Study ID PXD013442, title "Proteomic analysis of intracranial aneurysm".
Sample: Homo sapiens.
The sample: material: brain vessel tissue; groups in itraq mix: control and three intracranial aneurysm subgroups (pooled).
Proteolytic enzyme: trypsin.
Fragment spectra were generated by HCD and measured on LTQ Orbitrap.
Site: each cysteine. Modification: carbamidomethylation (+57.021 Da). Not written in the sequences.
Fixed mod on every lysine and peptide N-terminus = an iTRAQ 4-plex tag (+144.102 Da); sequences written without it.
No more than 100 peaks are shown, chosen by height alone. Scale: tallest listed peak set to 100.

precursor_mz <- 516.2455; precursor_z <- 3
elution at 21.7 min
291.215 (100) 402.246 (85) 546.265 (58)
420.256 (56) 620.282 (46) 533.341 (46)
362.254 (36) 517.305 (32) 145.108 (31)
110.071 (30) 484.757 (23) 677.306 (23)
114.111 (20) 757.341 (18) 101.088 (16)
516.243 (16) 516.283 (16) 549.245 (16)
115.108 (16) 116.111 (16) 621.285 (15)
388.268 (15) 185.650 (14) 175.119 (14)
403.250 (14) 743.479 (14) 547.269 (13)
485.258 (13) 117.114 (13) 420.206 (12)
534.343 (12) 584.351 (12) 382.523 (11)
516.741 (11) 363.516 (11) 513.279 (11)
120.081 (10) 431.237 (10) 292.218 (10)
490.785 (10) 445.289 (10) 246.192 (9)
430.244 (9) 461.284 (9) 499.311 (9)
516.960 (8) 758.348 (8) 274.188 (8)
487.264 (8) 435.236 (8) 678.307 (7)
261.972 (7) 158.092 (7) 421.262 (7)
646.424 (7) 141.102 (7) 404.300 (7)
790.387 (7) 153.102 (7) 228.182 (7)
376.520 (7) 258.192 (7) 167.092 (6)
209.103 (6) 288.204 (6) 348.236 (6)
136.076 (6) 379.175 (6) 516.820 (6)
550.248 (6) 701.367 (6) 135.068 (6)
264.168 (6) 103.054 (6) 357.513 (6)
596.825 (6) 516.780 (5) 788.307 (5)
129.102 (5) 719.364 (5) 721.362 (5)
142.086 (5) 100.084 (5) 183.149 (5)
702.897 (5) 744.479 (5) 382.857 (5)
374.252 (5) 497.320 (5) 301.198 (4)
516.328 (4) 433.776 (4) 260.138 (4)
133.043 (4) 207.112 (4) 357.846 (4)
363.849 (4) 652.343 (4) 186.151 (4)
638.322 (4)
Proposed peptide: TANDMIHAENMR (confidence 99%)
Modified residues: only the fixed ones; Chemical formula: C59[13C]3H103N20[15N]O21S2; Share of listed intensity explained: 31%; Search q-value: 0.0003; Source protein: Moesin (MSN, P26038); Location: 539-550; Protein's organism: Homo sapiens; Stretches of unproven order: T1-N3, N10-M11
Ions assigned: b4 546.265; y5 620.282; intact tag 145.108; immonium H 110.071; b5 677.306; tag reporter 114.111; y6 757.341; precursor^3 516.243; y4 549.245; tag reporter 115.108; tag reporter 116.111; y5 isotope 621.285; y1 175.119; b4 isotope 547.269; tag reporter 117.114; y3 420.206; b3 431.237; y6 isotope 758.348; b5 isotope 678.307; y1-NH3 158.092; b6 790.387; y6^2 379.175; y4 isotope 550.248